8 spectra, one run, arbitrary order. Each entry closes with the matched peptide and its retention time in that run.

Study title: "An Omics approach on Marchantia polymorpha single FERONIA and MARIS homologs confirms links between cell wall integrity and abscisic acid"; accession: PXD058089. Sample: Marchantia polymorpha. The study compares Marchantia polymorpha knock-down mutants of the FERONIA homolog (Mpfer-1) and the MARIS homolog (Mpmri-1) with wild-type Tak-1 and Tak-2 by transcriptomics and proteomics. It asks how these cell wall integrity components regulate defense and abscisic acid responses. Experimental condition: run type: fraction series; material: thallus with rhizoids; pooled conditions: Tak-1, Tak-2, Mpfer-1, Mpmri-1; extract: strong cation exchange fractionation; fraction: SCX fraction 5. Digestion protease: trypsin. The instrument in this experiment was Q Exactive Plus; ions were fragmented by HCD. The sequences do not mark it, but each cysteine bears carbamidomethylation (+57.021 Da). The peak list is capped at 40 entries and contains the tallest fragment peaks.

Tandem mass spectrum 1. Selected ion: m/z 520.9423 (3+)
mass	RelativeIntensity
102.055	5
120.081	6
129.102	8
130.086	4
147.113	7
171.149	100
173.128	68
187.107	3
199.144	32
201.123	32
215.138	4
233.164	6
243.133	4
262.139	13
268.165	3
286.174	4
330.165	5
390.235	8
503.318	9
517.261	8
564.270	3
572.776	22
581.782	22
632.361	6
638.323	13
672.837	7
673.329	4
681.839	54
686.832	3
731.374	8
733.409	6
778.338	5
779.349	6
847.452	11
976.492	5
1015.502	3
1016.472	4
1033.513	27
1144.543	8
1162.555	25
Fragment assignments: 147.113 = y1 +K | 262.139 = y2 +D | 390.235 = y3 +K | 503.318 = y4 +L | 632.361 = y5 +E | 733.409 = y6 +T | 847.452 = y7 +N | 976.492 = y8 +E | 1033.513 = y9 +G | 517.261 = y9²⁺ | 1162.555 = y10 +E | 581.782 = y10²⁺ | 638.323 = y11²⁺ +L | 681.839 = y12²⁺ +S | 731.374 = y13²⁺ +V | 199.144 = b2 +VV | 286.174 = b3 +S | 129.102 = y1-H2O | 130.086 = y1-NH3 | 187.107 = y3-NH3²⁺ | 1015.502 = y9-H2O | 1144.543 = y10-H2O | 572.776 = y10-H2O²⁺ | 672.837 = y12-H2O²⁺ | 673.329 = y12-NH3²⁺ | 268.165 = b3-H2O | 171.149 = a2 | 173.128 = int(SL-CO) | 201.123 = int(SL) | 215.138 = int(LE-CO) | 243.133 = int(LE) | 330.165 = int(SLE) | 102.055 = imm(E)
Peptide matches: {"VVSLEGENTELKDK": "99%"}
tR = 44.2 min

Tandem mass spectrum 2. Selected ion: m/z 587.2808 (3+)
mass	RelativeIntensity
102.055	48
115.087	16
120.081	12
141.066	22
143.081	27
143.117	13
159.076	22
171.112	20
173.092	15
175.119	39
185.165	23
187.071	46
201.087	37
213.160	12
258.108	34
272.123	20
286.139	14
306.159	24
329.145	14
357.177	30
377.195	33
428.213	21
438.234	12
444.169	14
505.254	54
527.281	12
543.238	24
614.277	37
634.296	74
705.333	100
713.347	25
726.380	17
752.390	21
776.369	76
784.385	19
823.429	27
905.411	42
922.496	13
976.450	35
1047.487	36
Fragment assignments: 175.119 = y1 +R | 306.159 = y2 +M | 377.195 = y3 +A | 505.254 = y4 +Q | 634.296 = y5 +E | 705.333 = y6 +A | 776.369 = y7 +A | 905.411 = y8 +E | 976.450 = y9 +A | 1047.487 = y10 +A | 187.071 = b2 +AD | 258.108 = b3 +A | 444.169 = b5 +GE | 543.238 = b6 +V | 614.277 = b7 +A | 713.347 = b8 +V | 784.385 = b9 +A | 159.076 = a2 | 115.087 = int(AA-CO) | 143.081 = int(AA) | 143.117 = int(VA-CO) | 171.112 = int(VA) | 173.092 = int(AE-CO) | 201.087 = int(AE) | 272.123 = int(AAE) | 286.139 = int(GEV) | 329.145 = int(AEQ) | 357.177 = int(AGEV) | 102.055 = imm(E)
Peptide matches: {"ADAGEVAVAAEAAEQAMR": "99%"}
Probably mixed in: VIEAGANALVAGSAVYGAK (3+, m/z 587.66): 213.160 = b2 | 438.234 = y4 | 726.380 = b8 | 752.390 = y8 | 823.429 = y9 | 922.496 = y10
tR = 83.6 min

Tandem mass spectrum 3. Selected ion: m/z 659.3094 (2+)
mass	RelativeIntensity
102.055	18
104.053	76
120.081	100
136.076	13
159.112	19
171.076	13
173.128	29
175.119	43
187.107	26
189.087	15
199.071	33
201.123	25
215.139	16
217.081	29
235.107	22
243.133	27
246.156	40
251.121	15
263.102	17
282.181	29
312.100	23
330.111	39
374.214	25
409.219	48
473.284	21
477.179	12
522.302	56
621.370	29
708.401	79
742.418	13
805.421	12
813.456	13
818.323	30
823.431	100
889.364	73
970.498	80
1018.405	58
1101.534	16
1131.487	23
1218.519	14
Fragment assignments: 175.119 = y1 +R | 246.156 = y2 +A | 409.219 = y3 +Y | 522.302 = y4 +I | 621.370 = y5 +V | 708.401 = y6 +S | 823.431 = y7 +D | 970.498 = y8 +F | 1101.534 = y9 +M | 217.081 = b2 +ES | 805.421 = y7-H2O | 199.071 = b2-H2O | 330.111 = b3-H2O | 477.179 = b4-H2O | 102.055 = a1 | 189.087 = a2 | 159.112 = int(SV-CO) | 187.107 = int(SV) | 235.107 = int(YA) | 263.102 = int(FD) | 104.053 = imm(M) | 120.081 = imm(F) | 136.076 = imm(Y)
Peptide matches: {"ESMFDSVIYAR": "99%"}
tR = 81.2 min

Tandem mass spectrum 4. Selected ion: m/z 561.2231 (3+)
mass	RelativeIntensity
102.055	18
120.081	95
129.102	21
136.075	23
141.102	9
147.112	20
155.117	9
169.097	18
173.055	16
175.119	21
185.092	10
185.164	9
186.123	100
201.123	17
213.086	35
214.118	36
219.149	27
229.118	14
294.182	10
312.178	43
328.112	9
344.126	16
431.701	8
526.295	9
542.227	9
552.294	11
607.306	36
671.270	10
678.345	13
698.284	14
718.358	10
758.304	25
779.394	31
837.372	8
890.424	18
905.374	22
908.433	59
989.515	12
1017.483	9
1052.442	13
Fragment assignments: 175.119 = y1 +R | 312.178 = y2 +H | 542.227 = y4 +DD | 671.270 = y5 +E | 758.304 = y6 +S | 905.374 = y7 +F | 1052.442 = y8 +F | 698.284 = y11²⁺ +PDM | 173.055 = b2 +DG | 344.126 = int(PDM) | 102.055 = imm(E) | 120.081 = imm(F)
Peptide matches: {"DGNPDMFFSEDDHR": "99%"}
tR = 65.8 min

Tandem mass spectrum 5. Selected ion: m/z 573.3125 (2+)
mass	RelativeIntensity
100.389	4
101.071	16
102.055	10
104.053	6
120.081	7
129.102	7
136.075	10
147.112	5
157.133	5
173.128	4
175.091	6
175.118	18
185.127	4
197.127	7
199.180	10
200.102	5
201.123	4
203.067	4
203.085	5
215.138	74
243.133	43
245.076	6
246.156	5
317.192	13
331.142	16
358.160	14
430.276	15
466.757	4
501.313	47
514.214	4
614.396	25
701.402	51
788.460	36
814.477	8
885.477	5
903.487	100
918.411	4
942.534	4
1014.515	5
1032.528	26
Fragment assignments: 175.118 = y1 +R | 246.156 = y2 +A | 317.192 = y3 +A | 430.276 = y4 +L | 501.313 = y5 +A | 614.396 = y6 +I | 788.460 = y8 +SS | 903.487 = y9 +D | 1032.528 = y10 +E | 243.133 = b2 +LE | 358.160 = b3 +D | 885.477 = y9-H2O | 1014.515 = y10-H2O | 514.214 = b5-H2O | 215.138 = a2 | 157.133 = int(IA-CO) | 173.128 = int(SI-CO) | 185.127 = int(IA) | 201.123 = int(SI) | 203.067 = int(DS) | 245.076 = int(ED) | 102.055 = imm(E)
Peptide matches: {"LEDSSIALAAR": "99%"}
tR = 52.9 min

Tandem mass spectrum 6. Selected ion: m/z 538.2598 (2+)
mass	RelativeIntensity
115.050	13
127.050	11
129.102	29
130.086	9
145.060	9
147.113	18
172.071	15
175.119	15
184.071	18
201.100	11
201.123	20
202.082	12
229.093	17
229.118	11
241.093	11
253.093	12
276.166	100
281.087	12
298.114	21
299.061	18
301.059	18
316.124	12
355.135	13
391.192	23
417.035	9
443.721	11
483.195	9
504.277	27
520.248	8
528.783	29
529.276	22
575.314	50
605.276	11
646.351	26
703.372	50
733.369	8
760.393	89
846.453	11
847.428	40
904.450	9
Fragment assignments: 175.119 = y1 +R | 276.166 = y2 +T | 391.192 = y3 +D | 504.277 = y4 +L | 575.314 = y5 +A | 646.351 = y6 +A | 703.372 = y7 +G | 760.393 = y8 +G | 847.428 = y9 +S | 904.450 = y10 +G | 115.050 = b2 +GG | 172.071 = b3 +G | 229.093 = b4 +G | 316.124 = b5 +S | 443.721 = y10-H2O²⁺ | 298.114 = b5-H2O | 355.135 = b6-H2O | 483.195 = b8-H2O | 201.100 = a4 | 127.050 = int(GS-H2O) | 145.060 = int(GS) | 184.071 = int(GGS-H2O) | 201.123 = int(LD-CO) | 202.082 = int(GGS) | 229.118 = int(LD)
Peptide matches: {"GGGGSGGAALDTR": "99%"}
tR = 15.7 min

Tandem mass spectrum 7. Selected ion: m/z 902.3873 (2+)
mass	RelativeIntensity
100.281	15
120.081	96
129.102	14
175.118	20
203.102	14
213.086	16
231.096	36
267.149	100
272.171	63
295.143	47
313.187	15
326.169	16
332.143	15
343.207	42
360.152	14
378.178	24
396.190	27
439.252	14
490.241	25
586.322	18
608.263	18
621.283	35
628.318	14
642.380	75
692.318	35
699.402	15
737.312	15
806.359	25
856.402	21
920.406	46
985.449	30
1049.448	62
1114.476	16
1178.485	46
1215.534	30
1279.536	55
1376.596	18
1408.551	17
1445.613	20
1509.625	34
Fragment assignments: 175.118 = y1 +R | 272.171 = y2 +P | 343.207 = y3 +A | 490.241 = y4 +M(ox) | 621.283 = y5 +M | 692.318 = y6 +A | 806.359 = y7 +N | 920.406 = y8 +N | 1049.448 = y9 +E | 1178.485 = y10 +E | 1279.536 = y11 +T | 1509.625 = y13 +TE | 295.143 = b2 +FF | 396.190 = b3 +T | 628.318 = y6-CH4SO | 856.402 = y8-CH4SO | 985.449 = y9-CH4SO | 1215.534 = y11-CH4SO | 378.178 = b3-H2O | 608.263 = b5-H2O | 737.312 = b6-H2O | 267.149 = a2 | 203.102 = int(TE-CO) | 213.086 = int(TE-H2O) | 231.096 = int(TE) | 332.143 = int(TET) | 120.081 = imm(F)
Peptide matches: {"FFTETEENNAMM(ox)APR": "95%"}
tR = 63.5 min

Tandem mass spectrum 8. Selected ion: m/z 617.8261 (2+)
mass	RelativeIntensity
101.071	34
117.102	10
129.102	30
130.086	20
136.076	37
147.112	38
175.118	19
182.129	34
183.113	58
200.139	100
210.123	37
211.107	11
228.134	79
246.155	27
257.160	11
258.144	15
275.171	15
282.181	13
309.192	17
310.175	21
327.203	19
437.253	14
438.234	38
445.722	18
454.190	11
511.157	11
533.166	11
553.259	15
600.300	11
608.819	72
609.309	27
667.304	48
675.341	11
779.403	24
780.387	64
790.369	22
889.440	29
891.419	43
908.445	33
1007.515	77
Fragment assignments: 147.112 = y1 +K | 275.171 = y2 +Q | 438.234 = y3 +Y | 553.259 = y4 +D | 667.304 = y5 +N | 780.387 = y6 +I | 908.445 = y7 +Q | 1007.515 = y8 +V | 228.134 = b2 +QV | 327.203 = b3 +V | 129.102 = y1-H2O | 130.086 = y1-NH3 | 257.160 = y2-H2O | 258.144 = y2-NH3 | 891.419 = y7-NH3 | 445.722 = y7-H2O²⁺ | 210.123 = b2-H2O | 211.107 = b2-NH3 | 309.192 = b3-H2O | 310.175 = b3-NH3 | 437.253 = b4-H2O | 779.403 = b7-H2O | 101.071 = a1 | 200.139 = a2 | 608.819 = precursor-H2O²⁺ | 609.309 = precursor-NH3²⁺ | 136.076 = imm(Y)
Peptide matches: {"QVVQINDYQK": "99%"}
tR = 42.6 min